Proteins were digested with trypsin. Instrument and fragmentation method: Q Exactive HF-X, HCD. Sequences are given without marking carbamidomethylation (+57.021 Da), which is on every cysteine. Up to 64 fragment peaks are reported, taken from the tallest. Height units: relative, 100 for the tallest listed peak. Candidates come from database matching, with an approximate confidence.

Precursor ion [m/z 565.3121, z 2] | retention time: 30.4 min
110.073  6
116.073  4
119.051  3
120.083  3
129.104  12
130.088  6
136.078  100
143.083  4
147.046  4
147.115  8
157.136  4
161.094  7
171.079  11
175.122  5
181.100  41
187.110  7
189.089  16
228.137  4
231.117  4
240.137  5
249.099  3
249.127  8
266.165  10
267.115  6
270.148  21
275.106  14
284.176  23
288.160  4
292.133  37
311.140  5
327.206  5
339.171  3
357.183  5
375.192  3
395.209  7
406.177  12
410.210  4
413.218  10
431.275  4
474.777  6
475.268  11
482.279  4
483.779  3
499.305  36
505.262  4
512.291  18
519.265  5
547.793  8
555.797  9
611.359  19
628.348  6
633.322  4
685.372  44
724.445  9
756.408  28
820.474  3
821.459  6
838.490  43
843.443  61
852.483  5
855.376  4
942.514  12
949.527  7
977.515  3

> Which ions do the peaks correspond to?
| m/z | ion |
|---|---|
| 147.12 | y(1) |
| 284.18 | y(2) |
| 413.22 | y(3) |
| 512.29 | y(4) |
| 611.36 | y(5) |
| 724.45 | y(6) |
| 838.49 | y(7) |
| 483.78 | y(8)^2 |
| 292.13 | b(2) |
| 406.18 | b(3) |
| 519.27 | b(4) |
| 129.10 | y(1)-H2O |
| 130.09 | y(1)-NH3 |
| 266.17 | y(2)-H2O |
| 395.21 | y(3)-H2O |
| 820.47 | y(7)-H2O |
| 821.46 | y(7)-NH3 |
| 949.53 | y(8)-NH3 |
| 474.78 | y(8)-H2O^2 |
| 475.27 | y(8)-NH3^2 |
| 275.11 | b(2)-NH3 |
| 228.14 | internal NL |
| 267.12 | internal EH |
| 327.21 | internal NLV |
| 110.07 | imm H |
| 136.08 | imm Y |

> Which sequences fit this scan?
- YQNLVVEHK (0.99)

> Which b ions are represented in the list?
b2, b3 and b4.